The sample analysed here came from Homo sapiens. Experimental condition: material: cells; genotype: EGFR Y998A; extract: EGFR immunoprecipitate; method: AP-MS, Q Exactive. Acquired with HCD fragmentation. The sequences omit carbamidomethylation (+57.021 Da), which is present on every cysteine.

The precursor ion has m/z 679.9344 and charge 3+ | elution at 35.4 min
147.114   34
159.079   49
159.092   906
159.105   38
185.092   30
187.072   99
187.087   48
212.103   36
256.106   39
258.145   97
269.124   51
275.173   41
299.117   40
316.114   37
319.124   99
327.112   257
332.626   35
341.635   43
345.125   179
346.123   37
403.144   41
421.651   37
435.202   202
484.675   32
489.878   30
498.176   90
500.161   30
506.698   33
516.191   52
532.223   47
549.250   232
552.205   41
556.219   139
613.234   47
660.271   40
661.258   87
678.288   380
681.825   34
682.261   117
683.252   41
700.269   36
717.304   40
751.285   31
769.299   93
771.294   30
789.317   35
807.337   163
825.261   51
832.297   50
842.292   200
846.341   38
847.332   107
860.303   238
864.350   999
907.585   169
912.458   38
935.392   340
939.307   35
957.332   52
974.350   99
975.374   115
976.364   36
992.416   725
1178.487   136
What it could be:
#1 PSCPNGSCWGAGEENCQK (very strong)
PTMs: only the fixed ones
Elemental formula: C80H120N26O31S3
Calculated mass: 2036.7775 Da
Mass error: +1.9 ppm
Share of listed intensity explained: 81%
Bonds covered: 15 of 17
Protein: Epidermal growth factor receptor (EGFR, P00533)
Residues: 192-209
Taxon: Homo sapiens
Precursor neutral mass: 2036.781 Da
Marked peaks: {"147.114": "y1", "159.092": "imm(W)", "185.092": "b2", "187.072": "int GE", "212.103": "int PN", "258.145": "y2-NH3", "269.124": "int PNG", "275.173": "y2", "316.114": "int GEE", "327.112": "b3-H2O", "345.125": "b3", "435.202": "y3", "516.191": "int PNGSC", "532.223": "y4-NH3", "549.250": "y4", "556.219": "b5", "613.234": "b6", "660.271": "y5-H2O", "661.258": "y5-NH3", "678.288": "y5", "682.261": "b7-H2O", "683.252": "b7-NH3", "700.269": "b7", "789.317": "y6-H2O", "807.337": "y6", "842.292": "b8-H2O", "846.341": "y7-H2O", "847.332": "y15^2+", "860.303": "b8", "864.350": "y7", "935.392": "y8", "975.374": "y9-NH3", "992.416": "y9", "1178.487": "y10"}